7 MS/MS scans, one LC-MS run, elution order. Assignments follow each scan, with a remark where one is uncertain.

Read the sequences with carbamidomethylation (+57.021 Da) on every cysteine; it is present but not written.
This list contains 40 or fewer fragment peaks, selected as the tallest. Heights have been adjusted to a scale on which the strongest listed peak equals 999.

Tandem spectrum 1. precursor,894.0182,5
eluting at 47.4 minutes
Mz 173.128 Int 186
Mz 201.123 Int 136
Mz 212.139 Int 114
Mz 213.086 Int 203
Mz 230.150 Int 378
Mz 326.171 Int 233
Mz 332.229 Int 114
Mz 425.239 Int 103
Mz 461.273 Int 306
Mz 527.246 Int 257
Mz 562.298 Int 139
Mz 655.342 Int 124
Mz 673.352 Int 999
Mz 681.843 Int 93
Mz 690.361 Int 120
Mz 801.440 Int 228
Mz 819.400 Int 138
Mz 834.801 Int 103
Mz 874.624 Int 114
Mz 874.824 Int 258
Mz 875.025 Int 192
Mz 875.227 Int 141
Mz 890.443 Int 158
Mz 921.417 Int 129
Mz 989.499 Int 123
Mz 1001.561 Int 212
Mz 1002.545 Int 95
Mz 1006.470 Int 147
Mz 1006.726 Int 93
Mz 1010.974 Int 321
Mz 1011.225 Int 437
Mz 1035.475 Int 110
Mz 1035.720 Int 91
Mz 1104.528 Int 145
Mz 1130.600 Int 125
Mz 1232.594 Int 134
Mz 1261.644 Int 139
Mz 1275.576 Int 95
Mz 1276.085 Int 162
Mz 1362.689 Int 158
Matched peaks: 332.229 y3 +GKK, 461.273 y4 +E, 673.352 y6 +PD, 801.440 y7 +K, 1001.561 y9 +SL, 1130.600 y10 +E, 1261.644 y11 +M, 1362.689 y12 +T, 681.843 y12++, 201.123 b2 +VT, 1035.475 b27+++, 655.342 y6-H2O, 1275.576 y23-H3PO4++, 173.128 a2, 212.139 int TK-H2O, 213.086 int PD, 230.150 int TK, 326.171 int PDL, 425.239 int PDLV, 527.246 int PDEGK, 562.298 int PDLVH, 1276.085 y23-H3PO4++ iso1
Possible sequences: {"VTKPDLVHQEAVDKEES(ph)YESSGEHESLTMESLKPDEGKK": 0.25, "VTKPDLVHQEAVDKEESYES(ph)SGEHESLTMESLKPDEGKK": 0.25, "VTKPDLVHQEAVDKEESYESS(ph)GEHESLTMESLKPDEGKK": 0.20, "VTKPDLVHQEAVDKEESYESSGEHES(ph)LTMESLKPDEGKK": 0.15}
Too few site-determining ions to place the modification firmly.
Protein: Microtubule-associated protein 2 (Map2, P20357)

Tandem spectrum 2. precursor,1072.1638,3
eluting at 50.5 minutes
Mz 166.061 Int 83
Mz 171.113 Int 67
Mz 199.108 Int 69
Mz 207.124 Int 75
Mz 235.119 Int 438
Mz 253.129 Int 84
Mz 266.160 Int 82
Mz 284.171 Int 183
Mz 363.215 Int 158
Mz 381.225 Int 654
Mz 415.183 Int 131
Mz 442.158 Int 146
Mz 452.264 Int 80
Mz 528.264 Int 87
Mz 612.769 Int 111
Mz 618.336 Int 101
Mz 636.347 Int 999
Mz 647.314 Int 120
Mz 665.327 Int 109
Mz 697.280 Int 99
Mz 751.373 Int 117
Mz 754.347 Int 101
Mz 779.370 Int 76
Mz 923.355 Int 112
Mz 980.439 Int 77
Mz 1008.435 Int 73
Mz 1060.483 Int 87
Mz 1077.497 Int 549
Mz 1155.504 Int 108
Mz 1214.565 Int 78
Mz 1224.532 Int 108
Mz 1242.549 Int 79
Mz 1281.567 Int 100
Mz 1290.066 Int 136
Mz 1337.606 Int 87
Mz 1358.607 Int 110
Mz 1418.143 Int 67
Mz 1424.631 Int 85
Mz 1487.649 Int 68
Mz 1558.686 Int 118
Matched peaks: 284.171 y2 +HK, 381.225 y3 +P, 452.264 y4 +A, 636.347 y6 +PS, 751.373 y7 +D, 980.439 y9 +ND, 1077.497 y10 +P, 1214.565 y11 +H, 1358.607 y13 +GS, 1487.649 y14 +E, 1558.686 y15 +A, 199.108 b2 +TP, 415.183 b4 +SE, 528.264 b5 +L, 665.327 b6 +H, 779.370 b7 +N, 1008.435 b9 +DN, 1155.504 b10 +F, 1242.549 b11 +S, 1290.066 b24++, 266.160 y2-H2O, 363.215 y3-H2O, 618.336 y6-H2O, 1060.483 y10-NH3, 647.314 b6-H2O, 1224.532 b11-H2O, 612.769 b11-H2O++, 1337.606 b12-H2O, 1424.631 b13-H2O, 1281.567 b24-NH3++, 171.113 a2, 207.124 int HP-CO, 235.119 int HP, 442.158 int PNDD
Possible sequences: {"TPSELHNDNFSLSTIAEGSHPNDDPSAPHK": 0.99}
Protein: Isoform 2 of Chondroitin sulfate proteoglycan 5 (Cspg5, Q71M36-2)

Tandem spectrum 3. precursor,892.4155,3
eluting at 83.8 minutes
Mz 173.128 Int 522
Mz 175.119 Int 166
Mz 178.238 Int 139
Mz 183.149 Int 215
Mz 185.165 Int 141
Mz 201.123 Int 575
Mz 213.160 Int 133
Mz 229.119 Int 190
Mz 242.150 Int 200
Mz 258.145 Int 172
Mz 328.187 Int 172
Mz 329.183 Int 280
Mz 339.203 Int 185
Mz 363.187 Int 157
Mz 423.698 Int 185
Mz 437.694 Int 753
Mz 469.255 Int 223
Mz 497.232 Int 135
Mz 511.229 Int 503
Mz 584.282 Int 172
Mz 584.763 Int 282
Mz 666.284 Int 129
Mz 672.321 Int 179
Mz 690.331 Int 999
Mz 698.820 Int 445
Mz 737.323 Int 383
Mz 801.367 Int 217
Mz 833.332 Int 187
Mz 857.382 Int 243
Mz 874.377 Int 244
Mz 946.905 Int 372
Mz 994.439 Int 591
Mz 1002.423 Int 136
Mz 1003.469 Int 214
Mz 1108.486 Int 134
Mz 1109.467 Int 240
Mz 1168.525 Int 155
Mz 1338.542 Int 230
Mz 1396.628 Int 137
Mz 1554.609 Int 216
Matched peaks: none
Possible sequences: unidentified

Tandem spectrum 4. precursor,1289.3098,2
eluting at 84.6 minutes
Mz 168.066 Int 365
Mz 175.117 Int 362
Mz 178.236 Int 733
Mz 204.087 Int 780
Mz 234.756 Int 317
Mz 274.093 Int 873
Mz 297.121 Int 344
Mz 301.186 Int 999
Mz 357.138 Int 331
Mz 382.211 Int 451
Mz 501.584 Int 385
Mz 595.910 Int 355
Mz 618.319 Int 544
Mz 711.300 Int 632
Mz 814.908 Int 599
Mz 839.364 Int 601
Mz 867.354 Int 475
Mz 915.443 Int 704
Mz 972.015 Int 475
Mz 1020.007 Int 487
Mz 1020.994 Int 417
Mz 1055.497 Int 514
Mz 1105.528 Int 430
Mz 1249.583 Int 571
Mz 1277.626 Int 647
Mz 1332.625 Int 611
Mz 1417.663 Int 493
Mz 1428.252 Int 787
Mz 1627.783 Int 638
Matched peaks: none
Possible sequences: unknown

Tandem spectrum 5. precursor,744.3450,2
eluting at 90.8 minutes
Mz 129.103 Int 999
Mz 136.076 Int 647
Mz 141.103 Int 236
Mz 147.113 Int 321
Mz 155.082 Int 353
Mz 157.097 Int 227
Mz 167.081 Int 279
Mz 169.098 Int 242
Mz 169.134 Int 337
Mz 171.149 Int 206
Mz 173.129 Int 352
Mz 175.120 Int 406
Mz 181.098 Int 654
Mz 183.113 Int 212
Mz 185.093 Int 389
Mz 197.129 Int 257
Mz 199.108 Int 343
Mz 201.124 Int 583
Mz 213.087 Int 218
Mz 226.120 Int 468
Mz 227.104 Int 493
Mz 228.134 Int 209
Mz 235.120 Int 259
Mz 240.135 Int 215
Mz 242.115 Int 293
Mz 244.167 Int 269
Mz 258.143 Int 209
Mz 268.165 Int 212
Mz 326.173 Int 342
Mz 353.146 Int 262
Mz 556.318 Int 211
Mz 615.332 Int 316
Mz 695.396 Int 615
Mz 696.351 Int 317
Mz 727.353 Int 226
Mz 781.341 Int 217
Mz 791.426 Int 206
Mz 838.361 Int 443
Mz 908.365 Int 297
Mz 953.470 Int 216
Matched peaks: none
Possible sequences: none found

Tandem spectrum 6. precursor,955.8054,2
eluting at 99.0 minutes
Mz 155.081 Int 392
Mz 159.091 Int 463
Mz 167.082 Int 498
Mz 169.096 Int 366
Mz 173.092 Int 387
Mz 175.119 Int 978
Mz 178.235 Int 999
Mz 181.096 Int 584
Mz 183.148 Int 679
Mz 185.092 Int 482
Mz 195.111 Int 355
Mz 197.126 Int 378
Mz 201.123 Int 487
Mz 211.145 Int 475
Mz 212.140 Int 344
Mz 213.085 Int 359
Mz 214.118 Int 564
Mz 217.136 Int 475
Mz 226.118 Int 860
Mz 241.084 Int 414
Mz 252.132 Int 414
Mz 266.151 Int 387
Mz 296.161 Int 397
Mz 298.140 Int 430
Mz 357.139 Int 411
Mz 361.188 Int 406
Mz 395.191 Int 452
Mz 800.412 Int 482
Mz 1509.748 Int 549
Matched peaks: none
Possible sequences: no peptide assigned

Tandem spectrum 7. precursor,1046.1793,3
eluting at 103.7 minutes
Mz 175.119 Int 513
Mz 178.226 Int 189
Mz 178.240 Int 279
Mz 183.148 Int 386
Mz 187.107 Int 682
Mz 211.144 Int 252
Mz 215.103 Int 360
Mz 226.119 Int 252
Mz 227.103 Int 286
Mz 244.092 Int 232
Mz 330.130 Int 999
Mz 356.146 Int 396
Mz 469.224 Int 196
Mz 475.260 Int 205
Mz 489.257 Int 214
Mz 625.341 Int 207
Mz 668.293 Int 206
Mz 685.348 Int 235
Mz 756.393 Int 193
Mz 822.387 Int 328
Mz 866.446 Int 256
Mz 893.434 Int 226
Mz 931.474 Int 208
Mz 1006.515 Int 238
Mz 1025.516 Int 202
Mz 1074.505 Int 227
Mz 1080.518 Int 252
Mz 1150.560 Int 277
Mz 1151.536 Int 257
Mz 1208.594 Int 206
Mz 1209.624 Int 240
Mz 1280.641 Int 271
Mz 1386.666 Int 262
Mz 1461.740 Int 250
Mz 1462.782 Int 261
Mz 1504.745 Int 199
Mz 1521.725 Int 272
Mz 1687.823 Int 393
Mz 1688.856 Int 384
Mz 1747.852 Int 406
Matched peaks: none
Possible sequences: unassigned

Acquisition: Source species: Mus musculus. The sample: strain: C57; material: sensorimotor cortex homogenate; treatment: alpha-synuclein preformed fibrils; time: 3 months post-injection; extract: phosphopeptide enrichment (PolyMAC). For digestion, trypsin was used. Acquisition: HCD on Orbitrap Fusion Lumos.